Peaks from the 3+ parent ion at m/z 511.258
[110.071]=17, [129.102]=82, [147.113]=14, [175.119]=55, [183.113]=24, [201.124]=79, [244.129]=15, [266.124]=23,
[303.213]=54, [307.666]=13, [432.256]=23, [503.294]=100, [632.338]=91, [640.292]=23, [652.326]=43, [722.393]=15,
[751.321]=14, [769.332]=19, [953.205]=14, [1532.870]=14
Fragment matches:
175.119 → y1
201.124 → a2
244.129 → internal DK
303.213 → y2
307.666 → y5-H2O^2
432.256 → y3
503.294 → y4
632.338 → y5
640.292 → b6-H2O
652.326 → y11^2
769.332 → b7-H2O
Call: EVDKADELEAEKR
Conf.: 99%
Modified residues: none
Formula: C63H106N18O26
Calculated monoisotopic mass: 1530.7526 Da
Bond coverage: 6 of 12
Protein: DUF148 domain-containing protein (CELE_Y47G6A.15, Q65XX4)
Protein positions: 70-82
Organism: Caenorhabditis elegans

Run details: Derived from Caenorhabditis elegans. The sample: material: whole animals, neuronal proteins labelled by TurboID; genotype: pkc-1(nj3) loss of function; pan-neuronal TurboID; time: young adult; extract: streptavidin-enriched proteins, total peptides. Proteolysis: trypsin. Instrument used: Q Exactive HF. Fragmentation used: HCD.